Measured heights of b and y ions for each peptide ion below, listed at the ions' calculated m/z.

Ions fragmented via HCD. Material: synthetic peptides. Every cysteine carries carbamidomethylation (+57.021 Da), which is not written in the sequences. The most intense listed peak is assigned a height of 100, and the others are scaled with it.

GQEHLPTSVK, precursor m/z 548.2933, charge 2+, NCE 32
(147.113, 43) y1
(186.087, 38) b2
(246.181, 13) y2
(315.130, 6) b3
(333.213, 12) y3
(382.190, 1) b7++
(391.232, 25) y7++
(425.706, 1) b8++
(434.261, 6) y4
(452.189, 28) b4
(455.753, 18) y8++
(519.783, 3) y9++
(531.314, 100) y5
(565.273, 65) b5
(644.398, 39) y6
(662.326, 2) b6
(763.373, 5) b7
(781.457, 27) y7
(850.405, 15) b8
(910.499, 25) y8
(949.474, 10) b9

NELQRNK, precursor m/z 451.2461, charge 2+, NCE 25
(147.113, 12) y1
(244.093, 61) b2
(261.156, 6) y2
(329.703, 34) y5++
(357.177, 18) b3
(394.225, 35) y6++
(417.257, 12) y3
(545.315, 50) y4
(658.399, 100) y5
(755.379, 9) b6
(787.442, 9) y6

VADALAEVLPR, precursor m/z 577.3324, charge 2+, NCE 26
(171.113, 29) b2
(175.119, 2) y1
(272.172, 38) y2
(286.140, 32) b3
(342.706, 1) y6++
(357.177, 33) b4
(385.256, 25) y3
(434.766, 1) y8++
(470.261, 28) b5
(484.324, 21) y4
(492.280, 2) y9++
(527.798, 2) y10++
(541.298, 10) b6
(613.367, 43) y5
(670.341, 9) b7
(684.404, 100) y6
(769.409, 8) b8
(797.488, 34) y7
(868.525, 12) y8
(882.493, 4) b9
(983.552, 33) y9
(1054.589, 8) y10

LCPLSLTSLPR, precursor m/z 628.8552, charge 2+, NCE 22
(175.119, 1) y1
(272.172, 5) y2
(274.122, 64) b2
(371.175, 1) b3
(385.256, 1) y3
(472.288, 1) y4
(484.259, 3) b4
(492.298, 64) y9++
(571.291, 1) b5
(572.313, 12) y10++
(573.336, 6) y5
(684.375, 1) b6
(686.420, 3) y6
(773.452, 9) y7
(983.588, 100) y9

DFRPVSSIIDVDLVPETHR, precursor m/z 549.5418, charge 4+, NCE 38
(175.119, 19) y1
(263.103, 1) b2
(312.178, 1) y2
(320.164, 14) y5++
(413.226, 12) y3
(419.204, 9) b3
(516.257, 1) b4
(542.268, 8) y4
(615.325, 5) b5
(615.330, 5) b11++
(639.321, 100) y5
(674.349, 6) b18+++
(702.357, 5) b6
(738.389, 15) y6
(789.389, 28) b7
(851.473, 7) y7
(902.473, 15) b8
(966.500, 9) y8
(1015.557, 1) b9
(1130.584, 3) b10
(1180.596, 3) y10
(1344.679, 2) b12

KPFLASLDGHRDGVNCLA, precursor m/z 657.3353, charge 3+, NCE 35
(203.139, 22) y2
(226.155, 33) b2
(363.170, 5) y3
(373.223, 18) b3
(486.307, 20) b4
(557.345, 16) b5
(644.377, 14) b6
(669.352, 16) b12++
(697.862, 23) b13++
(747.397, 46) b14++
(757.461, 8) b7
(804.418, 100) b15++
(872.488, 21) b8
(884.433, 21) b16++
(904.431, 6) y8
(921.452, 6) y17++
(1098.511, 4) y10

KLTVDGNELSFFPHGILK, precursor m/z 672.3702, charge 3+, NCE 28
(147.113, 19) y1
(187.144, 5) y3++
(242.186, 11) b2
(260.197, 13) y2
(284.184, 5) y5++
(332.711, 22) y6++
(343.234, 5) b3
(406.245, 15) y7++
(429.222, 20) b8++
(430.302, 15) y4
(442.302, 6) b4
(479.779, 8) y8++
(485.764, 6) b9++
(523.295, 18) y9++
(529.280, 18) b10++
(557.329, 8) b5
(567.361, 11) y5
(579.837, 16) y10++
(664.414, 100) y6
(728.394, 12) b7
(729.891, 6) y13++
(787.404, 10) y14++
(793.404, 5) b14++
(811.482, 33) y7
(821.915, 9) b15++
(836.938, 8) y15++
(857.436, 61) b8
(878.457, 10) b16++
(887.462, 21) y16++
(934.999, 10) b17++
(944.004, 11) y17++
(958.551, 33) y8
(970.520, 15) b9
(1045.583, 51) y9
(1057.552, 14) b10
(1158.667, 6) y10
(1204.621, 13) b11
(1351.689, 6) b12

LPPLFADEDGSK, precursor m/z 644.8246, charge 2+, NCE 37
(147.113, 61) y1
(211.144, 100) b2
(234.145, 12) y2
(291.166, 47) y3
(308.197, 22) b3
(406.193, 23) y4
(535.236, 34) y5
(539.756, 26) y10++
(588.283, 60) y11++
(650.263, 22) y6
(721.300, 43) y7
(868.368, 74) y8
(981.452, 29) y9
(1078.505, 93) y10

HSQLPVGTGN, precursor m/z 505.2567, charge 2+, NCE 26
(133.061, 99) y1
(190.082, 68) y2
(225.098, 12) b2
(282.150, 18) b5++
(291.130, 15) y3
(348.151, 35) y4
(353.157, 30) b3
(410.719, 12) b8++
(466.241, 100) b4
(544.273, 48) y6
(662.362, 99) b6
(719.383, 34) b7
(820.431, 40) b8
(877.453, 53) b9

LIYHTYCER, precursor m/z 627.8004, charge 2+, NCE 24
(175.119, 6) y1
(227.175, 18) b2
(304.162, 4) y2
(390.239, 4) b3
(433.185, 29) y6++
(514.716, 100) y7++
(527.298, 12) b4
(571.258, 13) y8++
(627.255, 25) y4
(728.303, 38) y5
(865.362, 29) y6
(1028.425, 35) y7

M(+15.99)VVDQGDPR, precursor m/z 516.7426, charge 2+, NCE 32
(175.119, 4) y1
(247.111, 17) b2
(272.172, 100) y2
(346.180, 17) b3
(444.220, 2) y4
(461.206, 4) b4
(572.279, 7) y5
(589.265, 2) b5
(687.306, 17) y6
(761.313, 3) b7
(786.374, 23) y7
(885.442, 2) y8

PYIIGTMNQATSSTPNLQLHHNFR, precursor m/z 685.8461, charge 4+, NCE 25
(175.119, 3) y1
(261.123, 22) b2
(374.207, 33) b3
(425.895, 3) y10+++
(436.230, 2) y3
(487.292, 22) b4
(544.313, 3) b5
(551.281, 5) y14+++
(573.289, 8) y4
(589.812, 2) y9++
(617.647, 2) y16+++
(638.339, 56) y10++
(645.361, 16) b6
(688.863, 18) y11++
(710.348, 4) y5
(732.379, 37) y12++
(775.895, 57) y13++
(776.401, 49) b7
(789.726, 3) y21+++
(823.432, 9) y6
(826.419, 100) y14++
(827.420, 31) y22+++
(861.937, 43) y15++
(890.444, 7) b8
(925.966, 6) y16++
(1018.503, 8) b9
(1089.540, 4) b10

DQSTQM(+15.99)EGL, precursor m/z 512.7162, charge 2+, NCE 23
(132.102, 55) y1
(189.123, 100) y2
(244.093, 85) b2
(318.166, 23) y3
(331.125, 20) b3
(432.173, 9) b4
(465.201, 78) y4
(560.231, 29) b5
(593.260, 23) y5
(694.308, 12) y6
(707.266, 37) b6
(781.340, 20) y7
(836.309, 57) b7
(893.331, 80) b8